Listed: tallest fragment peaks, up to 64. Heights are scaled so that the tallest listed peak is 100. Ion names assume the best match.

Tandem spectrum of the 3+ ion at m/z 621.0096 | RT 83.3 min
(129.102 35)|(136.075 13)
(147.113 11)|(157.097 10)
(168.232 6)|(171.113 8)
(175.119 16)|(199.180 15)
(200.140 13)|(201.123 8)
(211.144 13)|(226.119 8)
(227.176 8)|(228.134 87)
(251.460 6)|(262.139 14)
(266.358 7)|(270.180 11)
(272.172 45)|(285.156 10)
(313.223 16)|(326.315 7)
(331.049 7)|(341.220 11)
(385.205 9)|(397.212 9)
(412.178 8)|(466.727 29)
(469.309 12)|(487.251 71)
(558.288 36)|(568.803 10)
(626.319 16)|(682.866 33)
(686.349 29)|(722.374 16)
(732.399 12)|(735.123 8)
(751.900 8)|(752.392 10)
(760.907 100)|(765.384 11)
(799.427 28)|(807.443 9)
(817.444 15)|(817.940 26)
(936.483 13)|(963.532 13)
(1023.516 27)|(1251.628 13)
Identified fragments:
129.102 → y1-H2O
147.113 → y1
157.097 → internal-GV
171.113 → internal-GL
199.180 → internal-LI-CO
200.140 → a3
201.123 → internal-LS
226.119 → internal-PQ
227.176 → internal-LI
228.134 → b3
262.139 → y2
270.180 → internal-IGV
313.223 → a4
341.220 → b4
385.205 → internal-GVLD
487.251 → y4
558.288 → y5
568.803 → y10++
626.319 → y11++
682.866 → y12++
686.349 → y6
732.399 → y13++
751.900 → y14-H2O++
752.392 → y14-NH3++
760.907 → y14++
799.427 → y7
817.444 → y15++
817.940 → y15++ isotope
936.483 → y8
1023.516 → y9
1251.628 → y11
Best hit: GGLIGVLDLSHLQAPQDK
Match confidence: 0.99
Mods: none; Molecular formula: C82H137N23O26; Precursor error: -1.9 ppm; Intensity explained: 74%; Cleavages seen: 14 of 17; From protein: Nif-specific regulatory protein (Pden_4979, A1BBZ5); Taxon: Paracoccus denitrificans; Order not shown by the fragments: G1-L3, P15-Q16

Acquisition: Species: Paracoccus denitrificans SD1. Peptides were generated by digestion with trypsin. Recorded with HCD fragmentation (instrument: Orbitrap Exploris 480).